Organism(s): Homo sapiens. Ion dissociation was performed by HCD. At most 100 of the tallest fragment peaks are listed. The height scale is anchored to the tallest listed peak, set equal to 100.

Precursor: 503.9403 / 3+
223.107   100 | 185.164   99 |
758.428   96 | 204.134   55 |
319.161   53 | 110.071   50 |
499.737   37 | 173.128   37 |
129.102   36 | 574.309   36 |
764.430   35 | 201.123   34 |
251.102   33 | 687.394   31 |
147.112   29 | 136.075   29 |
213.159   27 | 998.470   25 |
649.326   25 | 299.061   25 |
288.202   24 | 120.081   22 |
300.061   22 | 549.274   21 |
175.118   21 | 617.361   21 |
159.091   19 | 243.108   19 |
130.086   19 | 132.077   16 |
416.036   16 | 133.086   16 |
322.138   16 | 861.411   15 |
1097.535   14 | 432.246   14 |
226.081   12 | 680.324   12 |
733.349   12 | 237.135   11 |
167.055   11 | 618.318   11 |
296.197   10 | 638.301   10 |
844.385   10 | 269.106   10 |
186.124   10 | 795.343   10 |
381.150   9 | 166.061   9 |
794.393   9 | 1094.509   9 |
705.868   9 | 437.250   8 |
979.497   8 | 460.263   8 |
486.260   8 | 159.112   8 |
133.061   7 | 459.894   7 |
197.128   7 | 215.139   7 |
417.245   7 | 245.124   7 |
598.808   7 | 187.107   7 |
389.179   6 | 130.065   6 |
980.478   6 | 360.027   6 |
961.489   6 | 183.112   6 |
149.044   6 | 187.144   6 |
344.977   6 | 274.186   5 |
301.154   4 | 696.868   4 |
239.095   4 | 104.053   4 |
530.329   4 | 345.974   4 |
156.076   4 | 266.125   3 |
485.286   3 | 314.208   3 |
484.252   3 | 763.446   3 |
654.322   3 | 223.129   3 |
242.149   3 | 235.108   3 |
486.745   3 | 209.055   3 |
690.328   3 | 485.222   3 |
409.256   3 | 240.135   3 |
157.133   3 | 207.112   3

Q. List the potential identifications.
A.
1. VLTVVHQDWLN[Deamidated]GK [almost certain, 99%]

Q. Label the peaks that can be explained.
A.
* 147.112 = y1 +K
* 204.134 = y2 +G
* 319.161 = y3 +N[Deamidated]
* 432.246 = y4 +L
* 618.318 = y5 +W
* 733.349 = y6 +D
* 861.411 = y7 +Q
* 998.470 = y8 +H
* 499.737 = y8(2+)
* 1097.535 = y9 +V
* 549.274 = y9(2+)
* 598.808 = y10(2+) +V
* 649.326 = y11(2+) +T
* 705.868 = y12(2+) +L
* 213.159 = b2 +VL
* 314.208 = b3 +T
* 129.102 = y1-H2O
* 130.086 = y1-NH3
* 186.124 = y2-H2O
* 187.107 = y2-NH3
* 301.154 = y5-NH3(2+)
* 844.385 = y7-NH3
* 696.868 = y12-H2O(2+)
* 296.197 = b3-H2O
* 185.164 = a2
* 381.150 = internal HQD
* 437.250 = internal TVVH
* 110.071 = imm. H
* 159.091 = imm. W

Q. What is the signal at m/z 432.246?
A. It is y4 at m/z 432.246: the last 4 residues (LNGK), charge 1+.

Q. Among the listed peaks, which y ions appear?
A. y1, y2, y3, y4, y5, y6, y7, y8, y9, y10, y11 and y12.